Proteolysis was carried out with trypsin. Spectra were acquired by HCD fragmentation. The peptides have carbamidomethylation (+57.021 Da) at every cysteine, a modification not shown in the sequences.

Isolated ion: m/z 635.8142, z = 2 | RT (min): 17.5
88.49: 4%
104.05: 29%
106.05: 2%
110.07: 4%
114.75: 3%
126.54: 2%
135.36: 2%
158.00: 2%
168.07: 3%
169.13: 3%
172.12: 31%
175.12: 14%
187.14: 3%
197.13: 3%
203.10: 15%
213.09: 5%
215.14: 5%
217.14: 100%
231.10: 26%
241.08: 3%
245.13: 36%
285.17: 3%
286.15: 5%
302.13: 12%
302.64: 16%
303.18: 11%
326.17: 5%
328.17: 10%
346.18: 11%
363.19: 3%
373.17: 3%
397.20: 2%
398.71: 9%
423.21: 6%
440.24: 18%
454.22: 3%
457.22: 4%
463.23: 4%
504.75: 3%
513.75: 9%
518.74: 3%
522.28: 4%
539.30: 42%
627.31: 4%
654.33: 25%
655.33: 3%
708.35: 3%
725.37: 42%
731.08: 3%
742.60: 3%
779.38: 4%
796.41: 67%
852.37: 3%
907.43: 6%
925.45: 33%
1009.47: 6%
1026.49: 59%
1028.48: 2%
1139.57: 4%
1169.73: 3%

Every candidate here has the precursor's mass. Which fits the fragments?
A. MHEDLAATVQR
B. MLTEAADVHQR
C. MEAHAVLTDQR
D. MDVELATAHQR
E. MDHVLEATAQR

B = MLTEAADVHQR. Counting the matched b and y ions gives 3 for A, 16 for B, 3 for C, 4 for D and 3 for E.

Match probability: 99%
Annotation: imm(M) at 104.05 | imm(H) at 110.07 | y1 at 175.12 | internal LT-CO at 187.14 | internal LT-H2O at 197.13 | internal TE-CO at 203.10 | internal TE-H2O at 213.09 | internal LT at 215.14 | a2 at 217.14 | internal TE at 231.10 | b2 at 245.13 | y2-H2O at 285.17 | y2-NH3 at 286.15 | internal TEA at 302.13 | y2 at 303.18 | b3-H2O at 328.17 | b3 at 346.18 | y6++ at 363.19 | internal TEAA at 373.17 | y7++ at 398.71 | y3-NH3 at 423.21 | y3 at 440.24 | y8-H2O++ at 454.22 | b4-H2O at 457.22 | y8++ at 463.23 | y9++ at 513.75 | y4-NH3 at 522.28 | y4 at 539.30 | p-NH3++ at 627.31 | y5 at 654.33 | y6-NH3 at 708.35 | y6 at 725.37 | y7-NH3 at 779.38 | y7 at 796.41 | y8 at 925.45 | y9-NH3 at 1009.47 | y9 at 1026.49 | y10 at 1139.57